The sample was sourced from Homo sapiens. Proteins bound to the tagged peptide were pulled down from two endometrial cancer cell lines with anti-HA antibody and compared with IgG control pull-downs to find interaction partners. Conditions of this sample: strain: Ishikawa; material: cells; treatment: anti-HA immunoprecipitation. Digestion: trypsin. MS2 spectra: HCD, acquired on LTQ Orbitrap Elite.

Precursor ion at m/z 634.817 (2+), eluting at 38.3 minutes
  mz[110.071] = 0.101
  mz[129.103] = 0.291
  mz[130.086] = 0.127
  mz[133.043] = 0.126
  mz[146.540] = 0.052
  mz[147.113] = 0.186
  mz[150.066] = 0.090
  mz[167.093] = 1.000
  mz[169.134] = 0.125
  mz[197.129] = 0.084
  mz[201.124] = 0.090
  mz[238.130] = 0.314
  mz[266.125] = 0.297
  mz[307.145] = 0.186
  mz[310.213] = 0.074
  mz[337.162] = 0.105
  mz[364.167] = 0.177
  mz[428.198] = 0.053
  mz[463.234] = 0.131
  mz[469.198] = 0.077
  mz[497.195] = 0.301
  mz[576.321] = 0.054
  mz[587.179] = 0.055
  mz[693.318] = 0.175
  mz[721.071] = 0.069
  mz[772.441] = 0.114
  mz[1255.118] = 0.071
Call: [Carbamidomethyl]-HAAC[Carbamidomethyl]PVLVGC[Carbamidomethyl]K
Assignment confidence: about even
Other possibilities: H[Carbamidomethyl]AAC[Carbamidomethyl]PVLVGC[Carbamidomethyl]K (less likely)
The doubt is over which residue is modified.
Observed mass: 1267.619 Da
Annotation for the leading candidate:
ion	m/z
a1	167.09
a2	238.13
b4	497.20
b2	266.13
y1-H2O	129.10
y2	307.15
y1	147.11
y3	364.17
b6	693.32
y4	463.23
y1-NH3	130.09
imm C(cam)	133.04
internal PV-CO	169.13
y7	772.44
b3	337.16
imm H	110.07
internal PV	197.13
a4	469.20
internal PVL	310.21
y5	576.32
internal AC[Carbamidomethyl]PV	428.20